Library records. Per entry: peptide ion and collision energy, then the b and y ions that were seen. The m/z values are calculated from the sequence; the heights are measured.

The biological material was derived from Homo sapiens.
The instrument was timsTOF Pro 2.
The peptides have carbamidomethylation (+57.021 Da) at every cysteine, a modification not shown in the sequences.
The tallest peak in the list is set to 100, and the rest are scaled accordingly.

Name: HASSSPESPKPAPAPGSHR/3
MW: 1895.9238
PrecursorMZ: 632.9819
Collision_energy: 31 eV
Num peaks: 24
445.236 68 y9(2+)
456.231 34 y4
470.199 56 b5
553.267 61 b11(2+)
553.284 24 y5
588.786 6 b12(2+)
624.321 54 y6
637.312 24 b13(2+)
672.831 100 b14(2+)
696.295 51 b7
721.357 73 b15(2+)
721.374 31 y7
757.889 48 y15(2+)
783.327 59 b8
792.411 48 y8
793.384 48 b17(2+)
801.405 51 y16(2+)
844.921 54 y17(2+)
880.380 31 b9
880.440 25 y18(2+)
889.464 57 y9
1008.474 44 b10
1017.559 59 y10
1114.612 56 y11

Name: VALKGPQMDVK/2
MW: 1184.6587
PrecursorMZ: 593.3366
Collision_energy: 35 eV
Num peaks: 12
246.181 67 y2
284.197 99 b3
361.208 60 y3
412.292 93 b4
492.249 47 y4
717.360 82 y6
774.381 100 y7
902.476 36 y8
940.492 47 b9
1015.560 60 y9
1039.560 48 b10
1086.598 52 y10

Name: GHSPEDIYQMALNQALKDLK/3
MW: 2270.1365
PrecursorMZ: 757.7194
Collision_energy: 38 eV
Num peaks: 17
282.120 20 b3
375.224 34 y3
503.319 17 y4
623.242 29 b6
687.440 38 y6
736.326 23 b7
768.416 33 y13(2+)
815.499 23 y7
828.378 33 b15(2+)
929.541 40 y8
995.519 25 y17(2+)
1006.481 21 b18(2+)
1039.035 100 y18(2+)
1042.625 26 y9
1113.663 10 y10
1229.526 21 b11
1535.825 20 y13

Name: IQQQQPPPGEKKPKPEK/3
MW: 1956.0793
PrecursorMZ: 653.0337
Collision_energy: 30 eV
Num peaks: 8
598.356 27 y5
626.326 83 b5
666.388 77 y12(2+)
730.417 96 y13(2+)
794.446 100 y14(2+)
858.476 93 y15(2+)
1137.663 54 y10
1331.768 32 y12

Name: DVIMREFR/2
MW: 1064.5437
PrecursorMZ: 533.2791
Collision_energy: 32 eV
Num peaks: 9
322.187 55 y2
451.230 45 y3
459.227 21 b4
607.331 26 y4
615.328 42 b5
738.372 30 y5
744.371 100 b6
851.456 34 y6
891.439 58 b7

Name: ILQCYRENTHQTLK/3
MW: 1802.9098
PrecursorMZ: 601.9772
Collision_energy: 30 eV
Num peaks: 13
313.685 52 y5(2+)
355.234 54 b3
361.245 38 y3
482.239 65 b7(2+)
515.265 64 b4
626.362 15 y5
645.333 66 y10(2+)
725.349 87 y11(2+)
727.410 28 y6
789.378 100 y12(2+)
841.453 36 y7
845.920 85 y13(2+)
970.495 6 y8

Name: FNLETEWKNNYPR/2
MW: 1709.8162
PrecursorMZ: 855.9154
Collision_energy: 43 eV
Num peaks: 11
262.119 64 b2
375.203 100 b3
435.235 52 y3
504.245 24 b4
663.321 47 y5
734.336 66 b6
791.416 61 y6
977.495 76 y7
1048.510 73 b8
1106.538 31 y8
1207.585 66 y9

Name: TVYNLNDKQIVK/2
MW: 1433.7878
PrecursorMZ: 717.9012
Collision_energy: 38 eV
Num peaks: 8
246.181 29 y2
478.230 36 b4
487.324 83 y4
591.314 100 b5
820.384 15 b7
957.573 22 y8
1189.621 16 b10
1234.679 24 y10

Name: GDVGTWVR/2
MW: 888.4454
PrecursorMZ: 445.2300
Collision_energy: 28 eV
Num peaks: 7
272.124 4 b3
329.146 50 b4
460.267 38 y3
561.314 18 y4
616.273 24 b6
618.336 100 y5
717.404 60 y6